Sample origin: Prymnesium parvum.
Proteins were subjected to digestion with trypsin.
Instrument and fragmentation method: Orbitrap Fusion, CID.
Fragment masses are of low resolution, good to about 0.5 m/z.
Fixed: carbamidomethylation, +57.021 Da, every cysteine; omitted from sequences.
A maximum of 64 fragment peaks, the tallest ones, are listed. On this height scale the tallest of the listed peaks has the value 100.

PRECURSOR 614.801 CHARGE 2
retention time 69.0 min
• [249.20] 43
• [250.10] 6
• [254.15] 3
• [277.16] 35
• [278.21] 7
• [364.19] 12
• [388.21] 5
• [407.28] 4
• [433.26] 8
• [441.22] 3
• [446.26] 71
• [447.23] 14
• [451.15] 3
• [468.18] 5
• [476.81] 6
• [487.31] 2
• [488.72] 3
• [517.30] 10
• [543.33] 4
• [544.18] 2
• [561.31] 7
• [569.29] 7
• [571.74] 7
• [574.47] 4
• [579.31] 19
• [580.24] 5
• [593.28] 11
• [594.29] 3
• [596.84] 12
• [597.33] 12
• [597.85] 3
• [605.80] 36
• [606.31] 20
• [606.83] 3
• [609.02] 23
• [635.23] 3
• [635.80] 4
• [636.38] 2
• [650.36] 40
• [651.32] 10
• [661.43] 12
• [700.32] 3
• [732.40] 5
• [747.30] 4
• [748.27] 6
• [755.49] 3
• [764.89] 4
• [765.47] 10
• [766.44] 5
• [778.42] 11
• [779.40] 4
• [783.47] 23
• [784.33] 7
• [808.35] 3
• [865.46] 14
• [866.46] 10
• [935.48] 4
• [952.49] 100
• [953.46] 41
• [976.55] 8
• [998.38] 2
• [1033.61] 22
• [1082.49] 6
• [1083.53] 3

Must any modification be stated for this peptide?
The answer is no.

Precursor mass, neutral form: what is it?
The neutral mass is 1227.587 Da, from (m/z − 1.00728) × 2.

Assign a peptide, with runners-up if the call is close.
YLSSQGFPAMK
Confidence: 0.99

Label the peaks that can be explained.
249.20 a2; 277.16 b2; 278.21 y2; 364.19 b3; 446.26 y4; 447.23 y4 iso1; 451.15 b4; 476.81 y9^2+; 561.31 b5-H2O; 579.31 b5; 580.24 b5 iso1; 593.28 y5; 594.29 y5 iso1; 605.80 p-H2O^2+; 650.36 y6; 651.32 y6 iso1; 765.47 b7-H2O; 778.42 y7; 779.40 y7 iso1; 783.47 b7; 784.33 b7 iso1; 865.46 y8; 866.46 y8 iso1; 935.48 y9-NH3; 952.49 y9; 953.46 y9 iso1; 1082.49 b10; 1083.53 b10 iso1

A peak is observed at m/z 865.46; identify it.
m/z 865.46 = y8; the last 8 residues (SQGFPAMK), charge 1+.

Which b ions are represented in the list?
b2, b3, b4, b5, b7 and b10.

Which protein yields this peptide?
PsbP C-terminal domain-containing protein (AB1Y20_006732, A0AB34IZ79), residues 64 to 74.